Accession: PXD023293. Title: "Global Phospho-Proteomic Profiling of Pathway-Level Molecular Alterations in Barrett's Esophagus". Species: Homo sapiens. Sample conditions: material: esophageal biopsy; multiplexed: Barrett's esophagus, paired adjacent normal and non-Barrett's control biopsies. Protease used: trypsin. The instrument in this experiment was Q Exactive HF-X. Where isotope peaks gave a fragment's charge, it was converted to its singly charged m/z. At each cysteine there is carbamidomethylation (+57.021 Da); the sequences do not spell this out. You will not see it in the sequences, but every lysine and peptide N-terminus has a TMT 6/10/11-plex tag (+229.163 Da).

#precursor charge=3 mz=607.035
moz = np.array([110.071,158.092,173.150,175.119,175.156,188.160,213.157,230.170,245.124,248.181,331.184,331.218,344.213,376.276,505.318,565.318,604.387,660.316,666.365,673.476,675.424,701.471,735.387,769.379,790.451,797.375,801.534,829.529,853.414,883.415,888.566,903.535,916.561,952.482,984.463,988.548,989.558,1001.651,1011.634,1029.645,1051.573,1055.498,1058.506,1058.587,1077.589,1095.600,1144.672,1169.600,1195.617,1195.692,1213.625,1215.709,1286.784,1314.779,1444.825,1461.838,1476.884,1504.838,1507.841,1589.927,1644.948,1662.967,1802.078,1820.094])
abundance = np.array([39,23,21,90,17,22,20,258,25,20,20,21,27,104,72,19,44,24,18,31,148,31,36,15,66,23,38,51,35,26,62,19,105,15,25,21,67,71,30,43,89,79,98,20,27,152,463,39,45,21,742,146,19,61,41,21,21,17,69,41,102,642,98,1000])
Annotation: 376.276 [y(1) +K], 505.318 [y(2) +E], 604.387 [y(3) +V], 675.424 [y(4) +A], 790.451 [y(5) +D], 903.535 [y(6) +L], 344.213 [b(1) +N], 701.471 [b(2) +K], 829.529 [b(3) +Q], 916.561 [b(4) +S], 1029.645 [b(5) +L], 1144.672 [b(6) +D], 1215.709 [b(7) +A], 1314.779 [b(8) +V], 1011.634 [b(5)-H2O], 673.476 [a(2)], 801.534 [a(3)], 888.566 [a(4)], 1001.651 [a(5)], 1286.784 [a(8)], 230.170 [cleaved tag]
Proposed sequence: NKQSLDAVEK, probability 0.99
Mods: only the fixed ones; Bond coverage: 9 of 9; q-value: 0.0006; Source protein: Carnitine O-palmitoyltransferase 1, liver isoform (CPT1A, P50416); Residues: 404-413; Taxon: Homo sapiens; Precursor neutral mass: 1818.083 Da